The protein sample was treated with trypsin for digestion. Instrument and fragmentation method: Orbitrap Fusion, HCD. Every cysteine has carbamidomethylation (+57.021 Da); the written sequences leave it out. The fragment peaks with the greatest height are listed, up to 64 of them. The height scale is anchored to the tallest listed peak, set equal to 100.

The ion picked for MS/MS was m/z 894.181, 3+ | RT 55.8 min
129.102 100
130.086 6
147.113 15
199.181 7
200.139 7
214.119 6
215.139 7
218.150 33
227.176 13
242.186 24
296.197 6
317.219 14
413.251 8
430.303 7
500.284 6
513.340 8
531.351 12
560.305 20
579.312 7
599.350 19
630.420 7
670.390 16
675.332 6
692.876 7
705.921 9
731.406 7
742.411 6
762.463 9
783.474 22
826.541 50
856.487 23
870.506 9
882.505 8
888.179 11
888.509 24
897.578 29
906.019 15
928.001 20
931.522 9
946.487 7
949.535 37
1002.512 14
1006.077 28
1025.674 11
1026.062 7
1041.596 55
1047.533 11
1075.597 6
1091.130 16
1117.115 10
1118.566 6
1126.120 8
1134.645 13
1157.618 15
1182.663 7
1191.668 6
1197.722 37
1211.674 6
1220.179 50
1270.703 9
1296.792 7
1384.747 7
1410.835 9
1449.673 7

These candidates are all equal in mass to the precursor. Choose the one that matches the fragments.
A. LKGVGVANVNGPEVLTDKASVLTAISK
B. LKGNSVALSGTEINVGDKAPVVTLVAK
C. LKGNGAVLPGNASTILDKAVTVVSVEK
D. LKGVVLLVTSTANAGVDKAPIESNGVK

B, namely LKGNSVALSGTEINVGDKAPVVTLVAK.

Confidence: firm
Ions assigned: y1 (147.113); y2 (218.150); y3 (317.219); y4 (430.303); y5 (531.351); y6 (630.420); y8 (826.541); y9 (897.578); y10 (1025.674); y10^2 (513.340); y12 (1197.722); y13 (1296.792); y14 (1410.835); y14^2 (705.921); y15^2 (762.463); y18^2 (906.019); y19^2 (949.535); y20^2 (1006.077); y21^2 (1041.596); y22^2 (1091.130); y23^2 (1134.645); y24^2 (1191.668); y25^2 (1220.179); y26^3 (856.487); b2 (242.186); b4 (413.251); b5 (500.284); b6 (599.350); b7 (670.390); b8 (783.474); b9 (870.506); b12 (1157.618); b12^2 (579.312); b13 (1270.703); b14 (1384.747); b14^2 (692.876); b15^2 (742.411); b19^2 (928.001); b21^2 (1026.062); b22^2 (1075.597); b23^2 (1126.120); b24^2 (1182.663); y1-H2O (129.102); y1-NH3 (130.086); y2-H2O (200.139); y25-NH3^2 (1211.674); b23-H2O^2 (1117.115); precursor-H2O^3 (888.179); precursor-NH3^3 (888.509); int(NV) (214.119); int(TL) (215.139); int(PVV) (296.197)